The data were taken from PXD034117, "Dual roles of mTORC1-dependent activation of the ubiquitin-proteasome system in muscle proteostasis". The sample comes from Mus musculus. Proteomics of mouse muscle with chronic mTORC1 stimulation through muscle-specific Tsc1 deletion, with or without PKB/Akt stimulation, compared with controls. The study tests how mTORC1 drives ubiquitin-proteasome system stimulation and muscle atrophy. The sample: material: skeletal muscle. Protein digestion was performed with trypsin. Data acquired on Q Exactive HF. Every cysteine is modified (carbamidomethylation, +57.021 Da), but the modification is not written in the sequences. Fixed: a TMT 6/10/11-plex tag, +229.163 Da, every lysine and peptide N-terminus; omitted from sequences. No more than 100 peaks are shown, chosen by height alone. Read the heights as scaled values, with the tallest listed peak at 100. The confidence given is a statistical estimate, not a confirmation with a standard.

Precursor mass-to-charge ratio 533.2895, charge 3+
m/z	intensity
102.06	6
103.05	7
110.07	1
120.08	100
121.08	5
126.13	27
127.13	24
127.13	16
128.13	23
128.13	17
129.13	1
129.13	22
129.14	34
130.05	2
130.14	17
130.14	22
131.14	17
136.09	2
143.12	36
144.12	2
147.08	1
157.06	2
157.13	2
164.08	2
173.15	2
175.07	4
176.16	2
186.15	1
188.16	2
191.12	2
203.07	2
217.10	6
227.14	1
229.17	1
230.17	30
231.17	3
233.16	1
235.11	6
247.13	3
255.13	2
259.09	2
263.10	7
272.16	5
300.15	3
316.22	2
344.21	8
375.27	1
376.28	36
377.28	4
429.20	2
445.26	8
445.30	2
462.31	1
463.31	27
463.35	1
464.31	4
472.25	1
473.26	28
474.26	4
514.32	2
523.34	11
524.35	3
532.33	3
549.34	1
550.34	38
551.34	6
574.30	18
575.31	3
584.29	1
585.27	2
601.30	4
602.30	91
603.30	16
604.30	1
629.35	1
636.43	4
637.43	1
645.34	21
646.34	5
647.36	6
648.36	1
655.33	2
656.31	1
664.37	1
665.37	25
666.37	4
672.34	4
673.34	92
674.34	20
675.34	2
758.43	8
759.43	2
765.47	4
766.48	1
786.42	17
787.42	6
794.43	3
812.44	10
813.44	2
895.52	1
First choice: NEEAIFDSSK (almost certain)
Mods: only the fixed ones | Monoisotopic mass: 1596.8401 Da | Error: +4.1 ppm | Matched intensity: 88% | Backbone bonds with an ion: 9 of 9 | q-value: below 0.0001 | Neutral mass: 1596.847 Da | Order not fixed by the main ion series: none
Ions assigned:
376.28: y(1) +K
463.31: y(2) +S
550.34: y(3) +S
665.37: y(4) +D
812.44: y(5) +F
344.21: b(1) +N
473.26: b(2) +E
602.30: b(3) +E
673.34: b(4) +A
786.42: b(5) +I
445.30: y(2)-H2O
532.33: y(3)-H2O
647.36: y(4)-H2O
794.43: y(5)-H2O
584.29: b(3)-H2O
585.27: b(3)-NH3
655.33: b(4)-H2O
656.31: b(4)-NH3
316.22: a(1)
445.26: a(2)
574.30: a(3)
645.34: a(4)
758.43: a(5)
147.08: internal SS-CO
157.06: internal SS-H2O
175.07: internal SS
203.07: internal DS
235.11: internal FD-CO
259.09: internal EE
263.10: internal FD
102.06: immonium E
120.08: immonium F
230.17: intact tag
126.13: reporter ion
127.13: reporter ion
127.13: reporter ion
128.13: reporter ion
128.13: reporter ion
129.13: reporter ion
129.13: reporter ion
129.14: reporter ion
130.14: reporter ion
130.14: reporter ion
131.14: reporter ion
121.08: immonium F M+1
231.17: intact tag M+1
377.28: y(1) M+1
464.31: y(2) M+1
474.26: b(2) M+1
551.34: y(3) M+1
575.31: a(3) M+1
603.30: b(3) M+1
604.30: b(3) M+2
646.34: a(4) M+1
648.36: y(4)-H2O M+1
666.37: y(4) M+1
674.34: b(4) M+1
675.34: b(4) M+2
759.43: a(5) M+1
787.42: b(5) M+1
813.44: y(5) M+1